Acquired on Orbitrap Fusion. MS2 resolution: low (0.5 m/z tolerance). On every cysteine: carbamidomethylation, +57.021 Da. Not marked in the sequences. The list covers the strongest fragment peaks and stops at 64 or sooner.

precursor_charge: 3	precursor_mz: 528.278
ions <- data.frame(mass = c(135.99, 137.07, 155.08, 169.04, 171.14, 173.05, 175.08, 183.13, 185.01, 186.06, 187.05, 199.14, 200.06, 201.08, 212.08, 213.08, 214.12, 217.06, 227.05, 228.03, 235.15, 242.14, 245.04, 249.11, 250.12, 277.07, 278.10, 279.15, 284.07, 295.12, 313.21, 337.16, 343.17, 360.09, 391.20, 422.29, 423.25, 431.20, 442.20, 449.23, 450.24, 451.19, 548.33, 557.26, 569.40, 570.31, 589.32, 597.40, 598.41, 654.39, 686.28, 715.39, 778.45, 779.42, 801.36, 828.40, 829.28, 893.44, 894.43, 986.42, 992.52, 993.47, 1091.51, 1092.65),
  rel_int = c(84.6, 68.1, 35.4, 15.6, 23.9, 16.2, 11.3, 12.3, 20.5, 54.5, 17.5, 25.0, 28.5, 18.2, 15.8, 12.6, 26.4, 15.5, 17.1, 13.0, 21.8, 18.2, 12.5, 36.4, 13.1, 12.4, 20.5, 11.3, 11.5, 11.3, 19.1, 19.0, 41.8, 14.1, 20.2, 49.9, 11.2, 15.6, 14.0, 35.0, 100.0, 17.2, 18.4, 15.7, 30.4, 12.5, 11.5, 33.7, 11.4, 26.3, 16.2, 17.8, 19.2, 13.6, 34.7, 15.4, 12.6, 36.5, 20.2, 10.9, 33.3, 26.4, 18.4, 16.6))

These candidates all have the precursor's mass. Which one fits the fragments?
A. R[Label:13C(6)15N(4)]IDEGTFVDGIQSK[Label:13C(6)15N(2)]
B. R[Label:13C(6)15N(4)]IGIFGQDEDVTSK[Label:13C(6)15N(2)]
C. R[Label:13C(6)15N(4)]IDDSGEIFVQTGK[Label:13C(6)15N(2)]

Candidate B: R[Label:13C(6)15N(4)]IGIFGQDEDVTSK[Label:13C(6)15N(2)]. The counts of b and y ions that match are 5 for A, 15 for B and 7 for C.

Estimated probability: 0.99
Fragment ions:
- y1+, 155.08
- b3++, 169.04
- y2+, 242.14
- b3+, 337.16
- y3+, 343.17
- a4+, 422.29
- y4+, 442.20
- b8++, 449.23
- b4+, 450.24
- b4+ 13C, 451.19
- y5+, 557.26
- a5+, 569.40
- b5+, 597.40
- b5+ 13C, 598.41
- b6+, 654.39
- y6+, 686.28
- y7+, 801.36
- y9+, 986.42